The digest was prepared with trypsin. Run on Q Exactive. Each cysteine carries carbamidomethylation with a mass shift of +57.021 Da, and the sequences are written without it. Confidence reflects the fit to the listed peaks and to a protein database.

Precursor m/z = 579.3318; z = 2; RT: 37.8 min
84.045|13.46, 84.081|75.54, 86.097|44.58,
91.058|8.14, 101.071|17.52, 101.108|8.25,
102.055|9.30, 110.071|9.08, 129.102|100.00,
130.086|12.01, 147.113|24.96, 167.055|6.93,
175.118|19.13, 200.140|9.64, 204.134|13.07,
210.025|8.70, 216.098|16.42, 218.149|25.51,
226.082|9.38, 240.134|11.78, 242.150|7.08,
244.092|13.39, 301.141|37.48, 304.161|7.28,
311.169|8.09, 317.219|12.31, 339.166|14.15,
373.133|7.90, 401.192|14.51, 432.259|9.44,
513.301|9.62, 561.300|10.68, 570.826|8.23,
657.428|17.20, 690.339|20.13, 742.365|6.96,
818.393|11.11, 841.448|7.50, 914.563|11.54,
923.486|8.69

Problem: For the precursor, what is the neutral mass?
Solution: 1156.649 Da; that is (m/z − 1.00728) times 2.

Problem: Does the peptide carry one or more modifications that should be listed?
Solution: No modifications to list.

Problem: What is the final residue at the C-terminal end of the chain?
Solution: Lysine, symbol K.

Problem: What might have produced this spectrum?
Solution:
* NEEKLQVVAK (prob. 99%)

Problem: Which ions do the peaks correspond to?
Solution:
147.113 → y1
218.149 → y2
317.219 → y3
657.428 → y6
914.563 → y8
244.092 → b2
373.133 → b3
742.365 → b6
841.448 → b7
129.102 → y1-H2O
130.086 → y1-NH3
200.140 → y2-H2O
513.301 → y9-H2O++
226.082 → b2-H2O
923.486 → b8-NH3
216.098 → a2
84.045 → imm E-H2O
84.081 → imm K-NH3
86.097 → imm L/I
101.071 → imm Q
101.108 → imm K
102.055 → imm E

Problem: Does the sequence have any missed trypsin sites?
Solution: The sequence shows 1: after K4.

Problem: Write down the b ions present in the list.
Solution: b2, b3, b6 and b7.

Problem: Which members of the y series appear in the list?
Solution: y1, y2, y3, y6 and y8.

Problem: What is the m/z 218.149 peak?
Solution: The ion y2 gives the peak at m/z 218.149; it corresponds to the last 2 residues (AK), charge 1+.